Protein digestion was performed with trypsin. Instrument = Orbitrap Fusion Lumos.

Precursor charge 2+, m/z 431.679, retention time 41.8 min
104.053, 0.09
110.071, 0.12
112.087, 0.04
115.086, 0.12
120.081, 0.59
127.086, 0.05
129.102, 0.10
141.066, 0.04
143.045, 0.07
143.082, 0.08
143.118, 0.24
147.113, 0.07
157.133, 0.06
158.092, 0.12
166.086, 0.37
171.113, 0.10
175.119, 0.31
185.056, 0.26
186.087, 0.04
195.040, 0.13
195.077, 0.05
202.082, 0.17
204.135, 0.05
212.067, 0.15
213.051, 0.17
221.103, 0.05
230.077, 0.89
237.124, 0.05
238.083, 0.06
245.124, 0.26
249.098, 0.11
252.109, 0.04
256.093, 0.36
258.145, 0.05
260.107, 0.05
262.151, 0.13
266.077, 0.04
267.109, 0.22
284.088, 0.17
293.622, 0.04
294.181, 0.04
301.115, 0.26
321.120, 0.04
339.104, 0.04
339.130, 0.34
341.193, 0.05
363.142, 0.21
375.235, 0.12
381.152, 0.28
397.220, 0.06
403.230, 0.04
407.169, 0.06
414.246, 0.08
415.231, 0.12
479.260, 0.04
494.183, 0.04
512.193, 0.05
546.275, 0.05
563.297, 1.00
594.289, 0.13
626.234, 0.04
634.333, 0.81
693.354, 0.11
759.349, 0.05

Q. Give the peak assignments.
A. y1 +F at 166.086, y2 +A at 237.124, b2 +EH at 267.109, b3 +N at 381.152, b4 +M at 512.193, b5 +N at 626.234, b2-H2O at 249.098, b3-H2O at 363.142, b4-H2O at 494.183, M immonium at 104.053, H immonium at 110.071, F immonium at 120.081

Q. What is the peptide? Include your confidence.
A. EHNMNAF
Reliability: good, 95%
Runners-up: none

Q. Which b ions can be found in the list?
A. b2, b3, b4 and b5.

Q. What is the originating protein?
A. Cytosol aminopeptidase (g.25466, A0A1B6F785, Cuerna arida), residues 267 to 273; the same sequence is also encoded elsewhere (other genes: 5).

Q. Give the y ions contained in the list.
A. y1 and y2.

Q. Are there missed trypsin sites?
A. No missed cleavages.